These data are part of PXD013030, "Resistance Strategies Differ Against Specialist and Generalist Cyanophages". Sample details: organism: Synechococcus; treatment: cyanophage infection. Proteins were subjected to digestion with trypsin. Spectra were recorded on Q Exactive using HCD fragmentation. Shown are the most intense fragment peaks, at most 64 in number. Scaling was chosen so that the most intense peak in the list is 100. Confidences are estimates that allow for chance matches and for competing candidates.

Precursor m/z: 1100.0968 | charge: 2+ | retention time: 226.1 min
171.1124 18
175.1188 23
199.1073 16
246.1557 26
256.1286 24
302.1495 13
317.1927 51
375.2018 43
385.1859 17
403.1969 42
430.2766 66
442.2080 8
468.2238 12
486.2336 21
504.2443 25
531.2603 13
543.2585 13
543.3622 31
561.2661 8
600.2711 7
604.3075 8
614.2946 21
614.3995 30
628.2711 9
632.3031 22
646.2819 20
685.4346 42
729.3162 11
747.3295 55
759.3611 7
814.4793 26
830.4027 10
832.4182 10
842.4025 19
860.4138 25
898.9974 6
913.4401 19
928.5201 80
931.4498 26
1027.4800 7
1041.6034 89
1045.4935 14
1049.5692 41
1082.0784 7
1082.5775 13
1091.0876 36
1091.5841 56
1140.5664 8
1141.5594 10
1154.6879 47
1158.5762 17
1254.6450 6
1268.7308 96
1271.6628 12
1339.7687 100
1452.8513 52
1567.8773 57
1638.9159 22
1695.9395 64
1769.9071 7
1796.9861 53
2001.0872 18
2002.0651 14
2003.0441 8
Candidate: TPGFTGADLANLLNEAAILAAR (0.99)
Calculated monoisotopic mass: 2198.1695 Da | Explained intensity: 95% | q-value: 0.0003 | Precursor neutral mass: 2198.179 Da
Annotated peaks:
171.1124 18 a2
175.1188 23 y1
199.1073 16 b2
246.1557 26 y2
256.1286 24 b3
302.1495 13 internal-PGF
317.1927 51 y3
375.2018 43 a4
385.1859 17 b4-H2O
403.1969 42 b4
430.2766 66 y4
442.2080 8 none
468.2238 12 none
486.2336 21 b5-H2O
504.2443 25 b5
531.2603 13 internal-PGFTGA
543.2585 13 b6-H2O
543.3622 31 y5
561.2661 8 b6
600.2711 7 none
604.3075 8 a7
614.2946 21 b7-H2O
614.3995 30 y6
628.2711 9 none
632.3031 22 b7
646.2819 20 none
685.4346 42 y7
729.3162 11 b8-H2O
747.3295 55 b8
759.3611 7 none
814.4793 26 y8
830.4027 10 none
832.4182 10 a9
842.4025 19 b9-H2O
860.4138 25 b9
898.9974 6 y18++
913.4401 19 b10-H2O
928.5201 80 y9
931.4498 26 b10
1027.4800 7 b11-H2O
1041.6034 89 y10
1045.4935 14 b11
1049.5692 41 y21++
1082.0784 7 none
1082.5775 13 none
1091.0876 36 parent-H2O++
1091.5841 56 parent-NH3++
1140.5664 8 b12-H2O
1141.5594 10 b12-NH3
1154.6879 47 y11
1158.5762 17 b12
1254.6450 6 b13-NH3
1268.7308 96 y12
1271.6628 12 b13
1339.7687 100 y13
1452.8513 52 y14
1567.8773 57 y15
1638.9159 22 y16
1695.9395 64 y17
1769.9071 7 b18
1796.9861 53 y18
2001.0872 18 y20
2002.0651 14 y20 M+1
2003.0441 8 y20 M+2